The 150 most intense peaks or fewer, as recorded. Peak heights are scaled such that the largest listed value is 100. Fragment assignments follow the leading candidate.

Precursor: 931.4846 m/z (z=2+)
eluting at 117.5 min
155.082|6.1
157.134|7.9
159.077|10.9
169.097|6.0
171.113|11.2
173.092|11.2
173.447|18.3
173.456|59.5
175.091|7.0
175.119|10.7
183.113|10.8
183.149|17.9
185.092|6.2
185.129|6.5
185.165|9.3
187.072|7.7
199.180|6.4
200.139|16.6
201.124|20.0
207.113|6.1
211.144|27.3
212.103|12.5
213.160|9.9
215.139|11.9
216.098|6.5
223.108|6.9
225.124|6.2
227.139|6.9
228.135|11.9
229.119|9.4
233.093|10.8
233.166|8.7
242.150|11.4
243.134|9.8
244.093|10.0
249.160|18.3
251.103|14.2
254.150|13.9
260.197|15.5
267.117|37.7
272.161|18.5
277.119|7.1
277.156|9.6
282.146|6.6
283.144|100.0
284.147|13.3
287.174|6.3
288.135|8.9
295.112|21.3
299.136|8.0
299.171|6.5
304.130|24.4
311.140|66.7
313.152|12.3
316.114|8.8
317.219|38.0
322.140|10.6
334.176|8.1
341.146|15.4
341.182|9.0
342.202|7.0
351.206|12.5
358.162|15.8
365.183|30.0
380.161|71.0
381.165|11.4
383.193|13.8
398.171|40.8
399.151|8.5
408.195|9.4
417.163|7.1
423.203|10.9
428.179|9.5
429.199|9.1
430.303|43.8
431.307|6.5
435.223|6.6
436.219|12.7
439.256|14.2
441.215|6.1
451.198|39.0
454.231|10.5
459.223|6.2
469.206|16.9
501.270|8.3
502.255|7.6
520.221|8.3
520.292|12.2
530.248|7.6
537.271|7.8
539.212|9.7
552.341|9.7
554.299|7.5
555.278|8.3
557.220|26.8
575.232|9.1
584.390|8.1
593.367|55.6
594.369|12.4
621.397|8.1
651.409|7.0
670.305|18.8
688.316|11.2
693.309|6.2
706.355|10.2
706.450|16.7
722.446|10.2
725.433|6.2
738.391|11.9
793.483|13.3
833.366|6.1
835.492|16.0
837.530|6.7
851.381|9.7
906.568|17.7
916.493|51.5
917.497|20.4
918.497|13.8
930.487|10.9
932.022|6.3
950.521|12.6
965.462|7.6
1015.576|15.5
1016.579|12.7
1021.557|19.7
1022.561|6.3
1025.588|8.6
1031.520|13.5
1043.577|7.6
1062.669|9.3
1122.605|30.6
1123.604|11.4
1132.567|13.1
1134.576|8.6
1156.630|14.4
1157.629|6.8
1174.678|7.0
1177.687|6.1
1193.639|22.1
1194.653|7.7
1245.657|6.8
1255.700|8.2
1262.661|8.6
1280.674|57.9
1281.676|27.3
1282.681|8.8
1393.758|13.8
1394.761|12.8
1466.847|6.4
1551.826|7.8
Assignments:
* 260.197 = y2
* 317.219 = y3
* 430.303 = y4
* 593.367 = y5
* 706.450 = y6
* 835.492 = y7
* 950.521 = y8
* 1021.557 = y9
* 1122.605 = y10
* 1193.639 = y11
* 1280.674 = y12
* 1393.758 = y13
* 1551.826 = y15
* 311.140 = b2
* 398.171 = b3
* 469.206 = b4
* 1262.661 = y12-H2O
* 380.161 = b3-H2O
* 451.198 = b4-H2O
* 283.144 = a2
* 441.215 = a4
* 254.150 = internal-SAI-H2O
* 272.161 = internal-SAI
* 304.130 = internal-YSA-H2O
* 316.114 = internal-ADE
* 322.140 = internal-YSA
* 334.176 = internal-YLG
* 358.162 = internal-DEI
* 417.163 = internal-TADE
* 429.199 = internal-ADEI
* 435.223 = internal-YSAI
* 284.147 = a2 isotope
* 381.165 = b3-H2O isotope
* 431.307 = y4 isotope
* 594.369 = y5 isotope
* 1022.561 = y9 isotope
* 1123.604 = y10 isotope
* 1281.676 = y12 isotope
* 1282.681 = y12 2nd isotope
* 1394.761 = y13 isotope
Interpretation: FYSAISATADEIYLGLK
Est. probability: 99%
Also possible: none in contention
Mods: none | Formula: C87H132N18O27 | Theoretical neutral mass: 1860.9509 Da | Mass error: +2.0 ppm | Backbone bonds with an ion: 14 of 16 | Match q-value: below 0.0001 | Protein's organism: Fusobacterium nucleatum | Neutral mass: 1860.955 Da

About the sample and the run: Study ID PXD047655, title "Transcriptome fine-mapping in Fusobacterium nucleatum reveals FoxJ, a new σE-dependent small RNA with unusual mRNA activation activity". Sample source (organism): Fusobacterium nucleatum subsp. nucleatum ATCC 23726. Recorded for this sample: strain: ATCC 23726; material: cells; genome: NZ_CP028109.1. Cleaved with trypsin. Setup: Orbitrap Fusion, HCD.